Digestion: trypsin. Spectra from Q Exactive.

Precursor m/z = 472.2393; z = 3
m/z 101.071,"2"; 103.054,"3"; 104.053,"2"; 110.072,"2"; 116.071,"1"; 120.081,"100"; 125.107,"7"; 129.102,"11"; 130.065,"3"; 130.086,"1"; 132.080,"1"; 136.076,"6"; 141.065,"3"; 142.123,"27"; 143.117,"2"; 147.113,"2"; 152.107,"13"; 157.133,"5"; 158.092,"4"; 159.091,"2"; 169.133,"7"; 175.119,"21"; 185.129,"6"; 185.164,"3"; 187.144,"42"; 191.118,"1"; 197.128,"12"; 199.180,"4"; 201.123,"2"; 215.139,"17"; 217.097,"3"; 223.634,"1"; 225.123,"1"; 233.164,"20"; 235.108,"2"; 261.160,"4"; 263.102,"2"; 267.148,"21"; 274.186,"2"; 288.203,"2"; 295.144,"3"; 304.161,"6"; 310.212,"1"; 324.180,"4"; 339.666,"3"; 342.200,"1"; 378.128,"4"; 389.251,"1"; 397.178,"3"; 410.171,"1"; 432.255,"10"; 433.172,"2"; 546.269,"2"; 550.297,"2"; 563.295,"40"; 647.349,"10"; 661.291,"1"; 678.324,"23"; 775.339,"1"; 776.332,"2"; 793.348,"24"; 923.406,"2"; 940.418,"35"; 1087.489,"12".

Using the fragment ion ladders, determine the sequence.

Precursor record: m/z 472.2393 | charge 3+ | neutral mass 1413.696 Da.

y fragments, read from the C-terminus, starting with one water and one proton (19.018):
y1 175.119: +156.101 = R
y2 304.161: +129.042 = E
y3 432.255: +128.094 = K
y4 563.295: +131.040 = M
y5 678.324: +115.029 = D
y6 793.348: +115.024 = D
y7 940.418: +147.070 = F
y8 1087.489: +147.071 = F
Taking the last y ion from MH+ leaves 327.21 = an open gap

Putting the steps together: <gap 327.21>FFDDMKER. This is not a full sequence.

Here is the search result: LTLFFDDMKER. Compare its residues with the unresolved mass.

327.21 = LTL (calculated 327.216)
Peptide mass: 1413.696 Da (calculated).

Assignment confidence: 0.99
What each peak is:
175.119	y(1) +R
304.161	y(2) +E
432.255	y(3) +K
563.295	y(4) +M
678.324	y(5) +D
339.666	y(5)²⁺
793.348	y(6) +D
397.178	y(6)²⁺
940.418	y(7) +F
1087.489	y(8) +F
215.139	b(2) +LT
158.092	y(1)-NH3
546.269	y(4)-NH3
661.291	y(5)-NH3
775.339	y(6)-H2O
197.128	b(2)-H2O
310.212	b(3)-H2O
187.144	a(2)
233.164	LF-CO internal
235.108	FD-CO internal
261.160	LF internal
263.102	FD internal
267.148	FF-CO internal
295.144	FF internal
378.128	FDD internal
410.171	FFD internal
104.053	M immonium
120.081	F immonium